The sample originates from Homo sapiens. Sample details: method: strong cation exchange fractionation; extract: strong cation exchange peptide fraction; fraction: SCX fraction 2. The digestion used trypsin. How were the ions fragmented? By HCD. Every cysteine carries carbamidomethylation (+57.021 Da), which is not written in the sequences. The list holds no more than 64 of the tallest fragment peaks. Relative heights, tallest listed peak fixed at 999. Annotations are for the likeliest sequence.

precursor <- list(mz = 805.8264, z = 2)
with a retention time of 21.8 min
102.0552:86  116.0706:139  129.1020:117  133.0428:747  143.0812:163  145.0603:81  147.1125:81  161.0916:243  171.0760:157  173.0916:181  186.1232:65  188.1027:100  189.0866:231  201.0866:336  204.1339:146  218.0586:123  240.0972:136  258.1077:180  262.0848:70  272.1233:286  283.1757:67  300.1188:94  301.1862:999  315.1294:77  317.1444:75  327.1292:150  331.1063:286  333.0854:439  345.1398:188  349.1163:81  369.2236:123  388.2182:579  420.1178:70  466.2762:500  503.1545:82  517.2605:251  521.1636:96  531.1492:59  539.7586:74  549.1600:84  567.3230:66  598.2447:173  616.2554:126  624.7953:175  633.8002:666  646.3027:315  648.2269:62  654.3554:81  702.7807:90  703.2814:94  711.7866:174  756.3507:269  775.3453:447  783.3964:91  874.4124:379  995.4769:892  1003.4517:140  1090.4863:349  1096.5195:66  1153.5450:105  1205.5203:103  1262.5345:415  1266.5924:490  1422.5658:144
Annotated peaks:
m/z 301.1862: y3
m/z 133.0428: Imm-C(cam)
m/z 388.2182: y4
m/z 775.3453: y7
m/z 333.0854: int. CGD
m/z 1262.5345: y12
m/z 874.4124: y8
m/z 1090.4863: y10
m/z 646.3027: y6
m/z 331.1063: b3-18
m/z 517.2605: y5
m/z 161.0916: a2
m/z 189.0866: b2
m/z 711.7866: y13^2
m/z 171.0760: b2-18
m/z 204.1339: y2
m/z 1422.5658: y13
m/z 1003.4517: y9
m/z 218.0586: int. CG
m/z 129.1020: y1-18
m/z 1205.5203: y11
m/z 521.1636: b5
m/z 703.2814: y13-18^2 iso1
m/z 702.7807: y13-18^2
m/z 102.0552: Imm-E
m/z 503.1545: b5-18
m/z 349.1163: b3
m/z 147.1125: y1
m/z 262.0848: int. TC
m/z 420.1178: int. CGDS
m/z 283.1757: y3-18
m/z 186.1232: y2-18
Sequence: STCGDSEVEEESPGK
ID confidence: very strong, 99%
Other contenders: nothing close
PTMs: only the fixed ones; Chemical formula: C62H99N17O31S; Monoisotopic mass: 1609.6414 Da; Precursor error: -1.9 ppm; Intensity explained: 55%; Bonds covered: 13 of 14; From protein: Bromodomain-containing protein 1 (BRD1, O95696); Organism: Homo sapiens; Residues the ladder does not order: S1-T2